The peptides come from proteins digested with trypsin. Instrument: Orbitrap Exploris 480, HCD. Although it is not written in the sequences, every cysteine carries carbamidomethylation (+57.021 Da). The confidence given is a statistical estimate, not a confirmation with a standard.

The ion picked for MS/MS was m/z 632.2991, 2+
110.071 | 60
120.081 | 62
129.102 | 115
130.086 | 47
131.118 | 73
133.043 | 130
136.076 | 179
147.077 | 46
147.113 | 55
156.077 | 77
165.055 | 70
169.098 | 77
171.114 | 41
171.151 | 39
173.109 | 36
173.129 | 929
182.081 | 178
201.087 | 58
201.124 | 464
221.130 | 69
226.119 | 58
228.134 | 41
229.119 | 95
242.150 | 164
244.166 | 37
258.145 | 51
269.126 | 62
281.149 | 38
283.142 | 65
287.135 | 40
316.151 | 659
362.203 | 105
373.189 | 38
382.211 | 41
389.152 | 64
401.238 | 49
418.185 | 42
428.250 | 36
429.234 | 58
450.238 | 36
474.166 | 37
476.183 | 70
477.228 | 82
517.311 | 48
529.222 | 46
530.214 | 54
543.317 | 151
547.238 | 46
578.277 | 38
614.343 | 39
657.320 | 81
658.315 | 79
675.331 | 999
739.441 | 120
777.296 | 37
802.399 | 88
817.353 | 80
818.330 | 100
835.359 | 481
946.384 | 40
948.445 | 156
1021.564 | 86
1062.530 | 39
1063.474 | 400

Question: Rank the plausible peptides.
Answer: SLDLCPTDTNK [high]

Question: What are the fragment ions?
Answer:
m/z 129.102: y1-H2O
m/z 130.086: y1-NH3
m/z 133.043: imm(C(cam))
m/z 147.113: y1
m/z 173.129: a2
m/z 201.124: b2
m/z 229.119: internal-LD
m/z 316.151: b3
m/z 362.203: y3
m/z 389.152: internal-DLC
m/z 401.238: a4
m/z 418.185: y7++
m/z 429.234: b4
m/z 474.166: internal-CPTD
m/z 477.228: y4
m/z 529.222: internal-PTDTN
m/z 578.277: y5
m/z 657.320: y6-H2O
m/z 675.331: y6
m/z 817.353: y7-H2O
m/z 818.330: y7-NH3
m/z 835.359: y7
m/z 948.445: y8
m/z 1063.474: y9